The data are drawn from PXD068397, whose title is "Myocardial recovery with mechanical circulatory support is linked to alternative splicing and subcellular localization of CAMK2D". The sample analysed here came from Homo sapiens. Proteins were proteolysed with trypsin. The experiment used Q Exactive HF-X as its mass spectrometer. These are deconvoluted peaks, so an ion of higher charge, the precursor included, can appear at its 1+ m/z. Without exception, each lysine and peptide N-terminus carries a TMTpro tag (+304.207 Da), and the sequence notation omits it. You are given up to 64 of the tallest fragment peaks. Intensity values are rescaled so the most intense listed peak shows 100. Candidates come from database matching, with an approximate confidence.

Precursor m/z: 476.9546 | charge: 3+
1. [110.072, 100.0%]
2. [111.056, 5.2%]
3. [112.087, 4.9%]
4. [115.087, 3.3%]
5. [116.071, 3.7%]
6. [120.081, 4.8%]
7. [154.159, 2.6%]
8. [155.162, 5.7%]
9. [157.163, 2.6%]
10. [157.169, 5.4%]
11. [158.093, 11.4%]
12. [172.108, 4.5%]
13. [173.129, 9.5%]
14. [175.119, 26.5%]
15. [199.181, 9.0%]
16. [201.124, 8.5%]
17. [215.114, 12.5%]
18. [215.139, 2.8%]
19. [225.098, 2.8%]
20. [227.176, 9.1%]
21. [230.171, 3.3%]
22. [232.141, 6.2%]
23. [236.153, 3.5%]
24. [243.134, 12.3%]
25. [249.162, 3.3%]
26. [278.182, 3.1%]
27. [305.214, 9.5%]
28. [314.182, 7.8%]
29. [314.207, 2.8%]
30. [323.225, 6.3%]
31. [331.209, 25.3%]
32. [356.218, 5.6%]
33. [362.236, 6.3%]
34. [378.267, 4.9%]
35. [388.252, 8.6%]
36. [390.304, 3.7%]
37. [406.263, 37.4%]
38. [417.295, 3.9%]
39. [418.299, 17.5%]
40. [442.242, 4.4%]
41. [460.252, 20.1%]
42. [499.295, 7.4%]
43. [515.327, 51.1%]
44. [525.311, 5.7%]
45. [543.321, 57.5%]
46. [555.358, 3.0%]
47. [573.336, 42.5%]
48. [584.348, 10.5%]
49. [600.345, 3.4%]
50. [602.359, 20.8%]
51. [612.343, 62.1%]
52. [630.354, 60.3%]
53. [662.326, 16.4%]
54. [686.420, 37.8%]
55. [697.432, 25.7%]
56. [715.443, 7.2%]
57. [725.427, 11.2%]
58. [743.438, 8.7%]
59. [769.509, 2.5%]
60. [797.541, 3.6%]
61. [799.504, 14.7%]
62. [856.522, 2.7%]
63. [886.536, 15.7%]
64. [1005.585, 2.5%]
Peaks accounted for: y1 175.119, y2 232.141, y3 331.209, y4 460.252, y5 573.336, y6 686.420, y7 799.504, y8 886.536, b1 406.263, b2 543.321, b3 630.354, b4 743.438, b5 856.522, y1-17 158.093, y2-17 215.114, y3-17 314.182, y4-18 442.242, y9-18 1005.585, b2-18 525.311, b3-18 612.343, b4-18 725.427, a1 378.267, a2 515.327, a3 602.359, a4 715.443, int SL-28 173.129, int LL-28 199.181, int SL 201.124, int LE-28 215.139, int HS 225.098, int LL 227.176, int LE 243.134, int SLL 314.207, int LLE 356.218, immonium H 110.072, immonium R-17 112.087, cleaved tag 305.214
Match: THSLLLEVGR, 99%
PTMs: only the fixed ones | Theoretical neutral mass: 1427.8421 Da | Matched intensity: 81% | Backbone bonds with an ion: 9 of 9 | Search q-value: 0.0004 | Source protein: Mitochondrial S-adenosylmethionine carrier protein (SLC25A26, Q70HW3) | Protein positions: 262-271 | Species: Homo sapiens | Residues the ladder does not order: none